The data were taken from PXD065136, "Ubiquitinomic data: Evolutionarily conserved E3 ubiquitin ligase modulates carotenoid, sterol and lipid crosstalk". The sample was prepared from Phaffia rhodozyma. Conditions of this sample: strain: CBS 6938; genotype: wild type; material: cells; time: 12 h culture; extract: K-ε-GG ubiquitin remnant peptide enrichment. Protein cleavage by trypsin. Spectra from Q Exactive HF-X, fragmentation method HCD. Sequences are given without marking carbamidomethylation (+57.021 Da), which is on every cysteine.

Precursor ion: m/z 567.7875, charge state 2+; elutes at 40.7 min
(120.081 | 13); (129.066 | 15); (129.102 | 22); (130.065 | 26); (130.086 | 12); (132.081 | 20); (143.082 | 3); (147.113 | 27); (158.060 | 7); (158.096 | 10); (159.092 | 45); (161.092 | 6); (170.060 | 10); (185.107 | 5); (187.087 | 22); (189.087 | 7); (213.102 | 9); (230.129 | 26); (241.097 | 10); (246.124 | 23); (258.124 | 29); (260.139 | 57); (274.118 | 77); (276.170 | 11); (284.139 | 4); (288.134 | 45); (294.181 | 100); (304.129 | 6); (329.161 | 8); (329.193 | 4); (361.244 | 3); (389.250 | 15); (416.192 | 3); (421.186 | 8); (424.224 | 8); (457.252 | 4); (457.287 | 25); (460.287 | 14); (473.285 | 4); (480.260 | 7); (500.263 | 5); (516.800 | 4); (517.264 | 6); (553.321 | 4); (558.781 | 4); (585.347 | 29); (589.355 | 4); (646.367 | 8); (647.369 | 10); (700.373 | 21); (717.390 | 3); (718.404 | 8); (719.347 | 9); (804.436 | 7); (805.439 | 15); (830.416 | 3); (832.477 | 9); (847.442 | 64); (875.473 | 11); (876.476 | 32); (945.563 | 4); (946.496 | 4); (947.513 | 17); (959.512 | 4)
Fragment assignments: 147.113 is y1 +K, 457.287 is y4 +PGR, 585.347 is y5 +Q, 700.373 is y6 +D, 847.442 is y7 +F, 424.224 is y7^2+, 517.264 is y8^2+ +W, 288.134 is b2 +TW, 129.102 is y1-H2O, 130.086 is y1-NH3, 830.416 is y7-NH3, 260.139 is a2, 558.781 is parent-H2O^2+, 120.081 is imm F, 159.092 is imm W
Potential peptides:
- TWFDQPGRK: 99%
Elemental formula: C52H75N15O14
Theoretical neutral mass: 1133.5618 Da
Protein match: 60S ribosomal protein L13 (A0A0F7SPD5)
Species: Phaffia rhodozyma
Precursor neutral mass: 1133.560 Da
Order taken from the database: P6-R8